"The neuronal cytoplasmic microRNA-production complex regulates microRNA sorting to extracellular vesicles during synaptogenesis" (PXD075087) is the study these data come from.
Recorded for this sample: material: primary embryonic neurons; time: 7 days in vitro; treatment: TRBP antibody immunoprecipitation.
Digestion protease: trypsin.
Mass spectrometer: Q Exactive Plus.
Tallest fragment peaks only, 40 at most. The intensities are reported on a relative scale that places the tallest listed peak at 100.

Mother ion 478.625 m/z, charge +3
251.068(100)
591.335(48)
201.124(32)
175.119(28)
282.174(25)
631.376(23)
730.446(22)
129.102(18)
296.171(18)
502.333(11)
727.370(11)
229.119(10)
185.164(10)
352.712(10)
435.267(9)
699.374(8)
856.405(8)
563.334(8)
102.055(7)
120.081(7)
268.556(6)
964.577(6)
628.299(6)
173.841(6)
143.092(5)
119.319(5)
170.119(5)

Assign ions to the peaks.
* 591.335 = b5
* 201.124 = b2
* 175.119 = y1
* 631.376 = y5
* 730.446 = y6
* 296.171 = b5++
* 502.333 = y4
* 229.119 = int(VE)
* 352.712 = b6++
* 102.055 = Imm-E

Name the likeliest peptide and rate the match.
LSRPHIVELLTR
ID confidence: confident, 99%

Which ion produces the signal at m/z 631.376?
The peak at m/z 631.376 comes from y5, that is, the last 5 residues (ELLTR), charge 1+.

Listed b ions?
b2, b5 and b6.

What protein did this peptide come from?
Capping protein inhibiting regulator of actin dynamics (Cracd, A0ABK0LCY4), residues 1084 to 1095; number of other genes with the same peptide: 1.